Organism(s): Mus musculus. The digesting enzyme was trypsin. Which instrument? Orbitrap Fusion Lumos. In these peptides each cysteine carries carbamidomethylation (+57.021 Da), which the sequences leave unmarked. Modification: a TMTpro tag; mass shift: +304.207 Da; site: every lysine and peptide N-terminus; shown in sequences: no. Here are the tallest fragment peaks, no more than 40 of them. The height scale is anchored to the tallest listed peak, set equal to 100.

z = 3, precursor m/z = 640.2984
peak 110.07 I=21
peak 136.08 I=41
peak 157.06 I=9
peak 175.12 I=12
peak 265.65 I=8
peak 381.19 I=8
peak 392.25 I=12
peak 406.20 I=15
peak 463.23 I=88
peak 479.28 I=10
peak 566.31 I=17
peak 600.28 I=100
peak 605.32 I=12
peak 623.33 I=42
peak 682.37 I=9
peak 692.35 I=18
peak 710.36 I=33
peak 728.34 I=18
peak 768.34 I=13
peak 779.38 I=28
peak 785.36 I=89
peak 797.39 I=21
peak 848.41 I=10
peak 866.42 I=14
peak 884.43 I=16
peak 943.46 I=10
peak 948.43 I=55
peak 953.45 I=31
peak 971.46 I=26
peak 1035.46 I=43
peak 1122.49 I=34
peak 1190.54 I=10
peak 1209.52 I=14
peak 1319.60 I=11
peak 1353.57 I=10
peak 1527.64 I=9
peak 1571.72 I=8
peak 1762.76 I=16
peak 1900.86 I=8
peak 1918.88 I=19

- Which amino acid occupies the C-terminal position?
  Arginine, written R.

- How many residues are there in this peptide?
  Residues: 17.

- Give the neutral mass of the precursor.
  Result 1917.873 Da; calc: (m/z − 1.00728) × 3.

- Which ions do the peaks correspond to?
  175.12: y1 +R
406.20: y4 +SGS
463.23: y5 +G
600.28: y6 +H
728.34: y7 +Q
785.36: y8 +G
948.43: y9 +Y
1035.46: y10 +S
1122.49: y11 +S
1209.52: y12 +S
1353.57: y14 +GS
1527.64: y16 +SS
392.25: b1 +S
479.28: b2 +S
566.31: b3 +S
623.33: b4 +G
710.36: b5 +S
797.39: b6 +S
884.43: b7 +S
971.46: b8 +S
1319.60: b11 +YGQ
768.34: y8-NH3
605.32: b4-H2O
692.35: b5-H2O
779.38: b6-H2O
866.42: b7-H2O
953.45: b8-H2O
682.37: a5
943.46: a8
1918.88: parent
110.07: immonium H
136.08: immonium Y

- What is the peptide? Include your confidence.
  SSSGSSSSYGQHGSGSR - confident, 99%

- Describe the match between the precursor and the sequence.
  The m/z calculates to 640.2985, so the error is -0.2 ppm.

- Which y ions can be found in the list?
  y1, y4, y5, y6, y7, y8, y9, y10, y11, y12, y14 and y16.

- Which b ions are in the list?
  b1, b2, b3, b4, b5, b6, b7, b8 and b11.